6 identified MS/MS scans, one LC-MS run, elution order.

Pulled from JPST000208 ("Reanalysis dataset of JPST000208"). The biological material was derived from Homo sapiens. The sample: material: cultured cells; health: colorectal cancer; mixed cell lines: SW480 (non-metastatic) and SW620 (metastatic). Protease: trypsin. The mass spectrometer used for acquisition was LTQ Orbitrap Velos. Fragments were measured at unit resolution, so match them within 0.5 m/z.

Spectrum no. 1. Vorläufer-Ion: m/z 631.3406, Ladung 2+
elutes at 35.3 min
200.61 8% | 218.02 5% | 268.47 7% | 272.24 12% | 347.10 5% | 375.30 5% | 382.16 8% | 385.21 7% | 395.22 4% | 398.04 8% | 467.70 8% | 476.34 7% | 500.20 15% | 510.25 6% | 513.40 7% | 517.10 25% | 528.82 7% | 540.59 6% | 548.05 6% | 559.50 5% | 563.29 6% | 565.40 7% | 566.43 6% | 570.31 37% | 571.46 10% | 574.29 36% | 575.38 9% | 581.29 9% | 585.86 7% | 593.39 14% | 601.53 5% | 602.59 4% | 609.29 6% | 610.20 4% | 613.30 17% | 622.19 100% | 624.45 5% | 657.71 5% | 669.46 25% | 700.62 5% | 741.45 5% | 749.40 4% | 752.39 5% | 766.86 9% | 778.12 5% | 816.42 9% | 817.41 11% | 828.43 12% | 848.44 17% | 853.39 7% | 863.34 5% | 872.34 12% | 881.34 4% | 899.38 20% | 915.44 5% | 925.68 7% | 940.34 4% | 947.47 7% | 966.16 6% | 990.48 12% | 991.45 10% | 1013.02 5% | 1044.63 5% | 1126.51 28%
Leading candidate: GC(+57.02)EVFVGKIPR (confidence 99%)
Cleavages seen: 8 of 10
Peaks accounted for:
218.02	b2+
272.24	y2+
347.10	b3+
385.21	y3+
513.40	y4+
570.31	y5+
571.46	y5+ isotope
593.39	b5+
622.19	prec-H2O++
669.46	y6+
749.40	b7+
816.42	y7+
915.44	y8+
990.48	b9+
1044.63	y9+

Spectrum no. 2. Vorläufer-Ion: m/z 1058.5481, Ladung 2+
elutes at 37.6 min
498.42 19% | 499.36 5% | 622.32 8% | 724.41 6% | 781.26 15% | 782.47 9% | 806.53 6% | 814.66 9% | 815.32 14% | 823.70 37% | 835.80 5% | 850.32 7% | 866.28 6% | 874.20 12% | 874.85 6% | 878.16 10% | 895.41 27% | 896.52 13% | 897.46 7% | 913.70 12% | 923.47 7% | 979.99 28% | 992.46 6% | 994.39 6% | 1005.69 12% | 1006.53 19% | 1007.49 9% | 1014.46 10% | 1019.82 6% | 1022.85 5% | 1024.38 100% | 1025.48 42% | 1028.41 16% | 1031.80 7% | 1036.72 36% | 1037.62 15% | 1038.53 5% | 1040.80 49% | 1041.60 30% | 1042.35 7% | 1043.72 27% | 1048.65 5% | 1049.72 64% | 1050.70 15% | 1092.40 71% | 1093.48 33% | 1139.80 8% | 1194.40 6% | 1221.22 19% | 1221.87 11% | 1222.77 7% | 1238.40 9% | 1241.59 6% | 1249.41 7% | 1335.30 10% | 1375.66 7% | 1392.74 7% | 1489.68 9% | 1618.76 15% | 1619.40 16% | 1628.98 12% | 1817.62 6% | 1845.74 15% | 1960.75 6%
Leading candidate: ASPNTPPGRVDENGPELLPR (confidence 99%)
Cleavages seen: 11 of 19
Taxon: Homo sapiens
Peaks accounted for:
498.42	y4+
499.36	y4+ isotope
724.41	y6+
781.26	y7+
823.70	y15++
850.32	a9+
866.28	b17++
874.20	y16++
878.16	b9+
895.41	y8+
896.52	y8+ isotope
1006.53	y9-H2O+
1007.49	y9-H2O+ isotope
1022.85	y19++
1024.38	y9+
1025.48	y9+ isotope
1049.72	prec-H2O++
1092.40	b11+
1093.48	b11+ isotope
1221.22	b12+
1238.40	y11+
1335.30	b13+
1375.66	b14-NH3+
1392.74	b14+
1489.68	b15+
1618.76	b16+

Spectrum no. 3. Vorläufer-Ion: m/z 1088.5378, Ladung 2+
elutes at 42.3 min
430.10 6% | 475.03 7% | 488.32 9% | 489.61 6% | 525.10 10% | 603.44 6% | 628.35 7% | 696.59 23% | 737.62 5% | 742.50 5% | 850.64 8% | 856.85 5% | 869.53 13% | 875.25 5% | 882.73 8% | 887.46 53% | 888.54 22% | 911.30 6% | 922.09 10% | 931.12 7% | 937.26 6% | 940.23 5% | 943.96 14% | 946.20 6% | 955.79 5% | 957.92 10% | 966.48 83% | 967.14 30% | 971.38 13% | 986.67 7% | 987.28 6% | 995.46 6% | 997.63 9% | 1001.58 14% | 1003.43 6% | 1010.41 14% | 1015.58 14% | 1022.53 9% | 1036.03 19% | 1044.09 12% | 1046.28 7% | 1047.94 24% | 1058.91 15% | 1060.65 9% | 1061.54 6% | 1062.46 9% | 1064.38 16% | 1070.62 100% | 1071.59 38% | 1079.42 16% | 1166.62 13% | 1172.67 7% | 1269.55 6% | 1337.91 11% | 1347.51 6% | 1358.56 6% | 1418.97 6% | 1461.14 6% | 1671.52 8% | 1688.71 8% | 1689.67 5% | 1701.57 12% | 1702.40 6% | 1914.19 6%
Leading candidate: VSELFGGC(+57.02)C(+57.02)RPGGGPAVGGTLK (confidence 90%)
Cleavages seen: 6 of 21
Taxon: Homo sapiens
Peaks accounted for:
475.03	y5+
628.35	y7-NH3+
742.50	y8+
850.64	b8+
922.09	y19-H2O++
931.12	y19++
995.46	y20++
1010.41	b9+ or y12+
1015.58	b21++
1079.42	prec-H2O++
1166.62	y13+ or b10+
1701.57	b17+
1702.40	b17+ isotope

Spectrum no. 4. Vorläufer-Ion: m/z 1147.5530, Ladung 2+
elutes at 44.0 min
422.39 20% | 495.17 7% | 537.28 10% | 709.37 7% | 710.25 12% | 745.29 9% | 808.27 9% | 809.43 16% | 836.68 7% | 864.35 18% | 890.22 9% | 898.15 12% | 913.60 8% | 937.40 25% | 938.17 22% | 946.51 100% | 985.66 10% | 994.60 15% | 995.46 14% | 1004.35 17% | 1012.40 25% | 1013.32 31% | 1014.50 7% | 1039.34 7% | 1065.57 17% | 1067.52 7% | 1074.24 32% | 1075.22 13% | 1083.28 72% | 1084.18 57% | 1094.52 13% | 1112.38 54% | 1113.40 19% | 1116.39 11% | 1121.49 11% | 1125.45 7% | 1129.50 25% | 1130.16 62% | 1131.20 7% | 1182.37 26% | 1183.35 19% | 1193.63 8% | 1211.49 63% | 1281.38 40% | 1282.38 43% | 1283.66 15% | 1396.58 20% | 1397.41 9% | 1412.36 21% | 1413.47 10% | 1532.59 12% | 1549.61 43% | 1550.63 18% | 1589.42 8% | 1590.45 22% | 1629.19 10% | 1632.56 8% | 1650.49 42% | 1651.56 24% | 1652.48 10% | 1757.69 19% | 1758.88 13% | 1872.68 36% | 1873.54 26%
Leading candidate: ASEDLKTHMVVANTMEDFQK (confidence 99%)
Cleavages seen: 13 of 19
Taxon: Homo sapiens
Peaks accounted for:
537.28	y4+
745.29	b7+
864.35	b8-H2O+
898.15	y7+
937.40	y16-H2O++ or b17++
946.51	y16++
1004.35	y17++
1012.40	y8+
1013.32	b9+
1014.50	b9+ isotope
1074.24	b19++
1083.28	y9+
1084.18	y9+ isotope
1112.38	b10+
1113.40	b10+ isotope
1182.37	y10+
1183.35	y10+ isotope
1211.49	b11+
1281.38	y11+
1282.38	b12+
1396.58	b13+
1397.41	b13+ isotope
1412.36	y12+
1413.47	y12+ isotope
1532.59	y13-NH3+
1549.61	y13+
1550.63	y13+ isotope
1632.56	y14-H2O+
1650.49	y14+
1651.56	y14+ isotope
1757.69	b16+
1758.88	b16+ isotope
1872.68	b17+
1873.54	b17+ isotope

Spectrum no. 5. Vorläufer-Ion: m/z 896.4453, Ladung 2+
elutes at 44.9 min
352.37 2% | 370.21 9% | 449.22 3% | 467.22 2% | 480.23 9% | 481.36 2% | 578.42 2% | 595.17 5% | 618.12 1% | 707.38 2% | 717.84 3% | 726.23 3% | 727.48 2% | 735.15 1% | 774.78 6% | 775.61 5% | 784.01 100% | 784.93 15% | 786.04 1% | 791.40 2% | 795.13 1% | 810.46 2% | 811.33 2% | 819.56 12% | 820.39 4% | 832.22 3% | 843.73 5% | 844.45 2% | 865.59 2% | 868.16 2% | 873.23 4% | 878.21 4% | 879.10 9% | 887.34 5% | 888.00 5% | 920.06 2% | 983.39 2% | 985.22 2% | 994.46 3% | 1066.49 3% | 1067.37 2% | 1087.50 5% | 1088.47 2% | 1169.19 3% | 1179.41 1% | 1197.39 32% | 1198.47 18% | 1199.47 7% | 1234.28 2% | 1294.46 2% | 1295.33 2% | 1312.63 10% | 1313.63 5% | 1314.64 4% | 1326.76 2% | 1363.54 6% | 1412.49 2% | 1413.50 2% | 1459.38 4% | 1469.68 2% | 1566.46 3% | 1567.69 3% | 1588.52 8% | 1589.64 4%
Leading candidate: GPAPGSKPVQFMDFEGK (confidence 99%)
Cleavages seen: 9 of 16
Taxon: Homo sapiens
Peaks accounted for:
449.22	b6-H2O+
480.23	y4+
481.36	y4+ isotope
726.23	y6+
774.78	y14-H2O++
784.01	y14++
819.56	y15++
873.23	y7+
887.34	prec-H2O++
983.39	y8-H2O+
1066.49	b11+
1067.37	b11+ isotope
1197.39	y10+
1198.47	y10+ isotope
1312.63	b13+
1313.63	b13+ isotope
1412.49	y12+
1413.50	y12+ isotope
1459.38	b14+
1566.46	y14+
1588.52	b15+
1589.64	b15+ isotope

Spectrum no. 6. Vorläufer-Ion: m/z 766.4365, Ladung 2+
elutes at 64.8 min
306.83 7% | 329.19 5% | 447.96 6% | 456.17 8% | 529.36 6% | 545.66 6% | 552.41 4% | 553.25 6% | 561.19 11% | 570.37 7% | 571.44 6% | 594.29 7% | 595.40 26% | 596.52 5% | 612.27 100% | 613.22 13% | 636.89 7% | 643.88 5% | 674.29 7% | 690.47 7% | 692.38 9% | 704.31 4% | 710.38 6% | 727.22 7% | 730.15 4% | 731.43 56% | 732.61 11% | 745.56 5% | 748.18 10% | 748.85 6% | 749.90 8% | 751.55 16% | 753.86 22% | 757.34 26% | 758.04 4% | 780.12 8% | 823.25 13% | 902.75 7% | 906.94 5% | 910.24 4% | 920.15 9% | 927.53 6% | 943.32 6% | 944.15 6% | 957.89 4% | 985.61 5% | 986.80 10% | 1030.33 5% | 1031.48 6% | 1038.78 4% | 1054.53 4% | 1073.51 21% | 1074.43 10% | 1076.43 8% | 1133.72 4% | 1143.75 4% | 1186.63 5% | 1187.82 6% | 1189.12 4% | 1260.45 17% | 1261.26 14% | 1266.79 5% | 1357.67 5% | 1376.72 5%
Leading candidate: SQLLSYIDRLAPR (confidence 99%)
Cleavages seen: 9 of 12
Taxon: Homo sapiens
Peaks accounted for:
329.19	b3+
456.17	y4+
529.36	b5+
545.66	y9++
594.29	y5-H2O+
595.40	b10++ or y5-NH3+
612.27	y5+
613.22	y5+ isotope
674.29	b6-H2O+
692.38	b6+
710.38	y6-NH3+
727.22	y6+
757.34	prec-H2O++
823.25	y7-NH3+
920.15	b8+
1073.51	y9-NH3+
1074.43	y9-NH3+ isotope
1076.43	b9+
1186.63	y10-NH3+
1260.45	b11+
1261.26	b11+ isotope
1357.67	b12+